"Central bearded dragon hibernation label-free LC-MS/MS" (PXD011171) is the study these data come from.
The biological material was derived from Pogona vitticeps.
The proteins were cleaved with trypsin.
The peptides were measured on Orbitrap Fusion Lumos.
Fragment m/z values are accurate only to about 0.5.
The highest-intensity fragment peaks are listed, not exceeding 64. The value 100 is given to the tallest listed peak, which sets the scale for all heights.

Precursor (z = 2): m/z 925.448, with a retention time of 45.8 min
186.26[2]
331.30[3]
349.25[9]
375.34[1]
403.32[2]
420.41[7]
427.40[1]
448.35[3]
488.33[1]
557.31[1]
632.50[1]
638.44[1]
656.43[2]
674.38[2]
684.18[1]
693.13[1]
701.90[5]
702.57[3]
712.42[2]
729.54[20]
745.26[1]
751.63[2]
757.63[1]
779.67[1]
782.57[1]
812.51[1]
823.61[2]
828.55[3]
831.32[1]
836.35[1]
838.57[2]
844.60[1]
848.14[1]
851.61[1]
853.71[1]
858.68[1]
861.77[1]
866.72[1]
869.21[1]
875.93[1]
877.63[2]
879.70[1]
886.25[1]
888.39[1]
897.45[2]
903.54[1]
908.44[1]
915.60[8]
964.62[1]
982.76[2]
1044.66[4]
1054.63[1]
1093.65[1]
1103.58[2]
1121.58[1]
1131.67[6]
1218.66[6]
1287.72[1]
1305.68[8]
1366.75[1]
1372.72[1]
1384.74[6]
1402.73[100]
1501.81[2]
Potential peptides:
1) FSNVPSSSESVPAGELSR | 99%
PTMs: none
Molecular formula: C78H124N22O30
Calculated mass: 1848.8854 Da
Backbone bonds with an ion: 8 of 17
Protein: OCIA domain-containing protein 1 (OCIAD1, A0ABM5GI98)
Observed mass: 1848.881 Da
Peak annotations: 331.30 b3-H2O | 349.25 b3 | 420.41 a4 | 448.35 b4 | 701.90 y14++ | 712.42 y7-NH3 | 729.54 y7 | 828.55 y8 | 915.60 y9 | 1044.66 y10 | 1131.67 y11 | 1305.68 y13 | 1384.74 y14-H2O | 1402.73 y14